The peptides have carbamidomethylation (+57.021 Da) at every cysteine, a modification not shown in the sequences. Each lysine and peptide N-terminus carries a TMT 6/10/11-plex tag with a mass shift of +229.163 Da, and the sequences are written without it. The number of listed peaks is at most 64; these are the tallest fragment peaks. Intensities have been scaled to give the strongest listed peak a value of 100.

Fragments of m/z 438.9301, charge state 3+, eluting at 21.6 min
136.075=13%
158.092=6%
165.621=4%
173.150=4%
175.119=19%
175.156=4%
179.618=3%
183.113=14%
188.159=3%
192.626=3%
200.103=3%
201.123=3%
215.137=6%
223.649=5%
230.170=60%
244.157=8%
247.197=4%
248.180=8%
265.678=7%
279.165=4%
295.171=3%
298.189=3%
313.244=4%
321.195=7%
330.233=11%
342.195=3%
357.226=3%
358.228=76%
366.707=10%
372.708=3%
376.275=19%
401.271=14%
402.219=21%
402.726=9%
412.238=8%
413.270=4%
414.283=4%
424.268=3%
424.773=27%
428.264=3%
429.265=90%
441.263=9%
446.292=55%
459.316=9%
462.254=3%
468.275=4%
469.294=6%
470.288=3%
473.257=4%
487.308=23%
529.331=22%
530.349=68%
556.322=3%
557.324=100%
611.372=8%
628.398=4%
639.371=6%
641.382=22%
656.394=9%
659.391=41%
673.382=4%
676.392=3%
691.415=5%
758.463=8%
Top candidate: QAQVEAT(-h2o)K
Reliability: 0.90
Mods: dehydration on T7
Molecular formula: C52[13C]8H101N13[15N]2O17
Bond coverage: 7 of 7
Source protein: Presequence protease, mitochondrial (PITRM1, Q5JRX3)
Position in protein: 514-521
Observed mass: 1313.768 Da
Stretches of unproven order: none
Ions assigned:
200.103  internal AQ
230.170  intact tag
265.678  y(3)++
321.195  y(4)-H2O++
330.233  a(1)
358.228  b(1)
376.275  y(1)
401.271  a(2)
412.238  b(2)-NH3
429.265  b(2)
459.316  y(2)
529.331  a(3)
530.349  y(3)
557.324  b(3)
628.398  a(4)
639.371  b(4)-NH3
641.382  y(4)-H2O
656.394  b(4)
659.391  y(4)
758.463  y(5)

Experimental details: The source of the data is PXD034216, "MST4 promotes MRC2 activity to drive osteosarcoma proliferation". Derived from Homo sapiens. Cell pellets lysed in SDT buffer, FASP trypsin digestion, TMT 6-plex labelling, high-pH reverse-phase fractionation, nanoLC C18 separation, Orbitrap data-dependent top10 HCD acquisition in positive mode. Conditions of this sample: strain: SaOS-2; material: osteosarcoma cells; tmt mix: MST4 overexpression and empty vector control, three replicates each. Digested with trypsin. MS instrument: Orbitrap Fusion | fragmentation: HCD.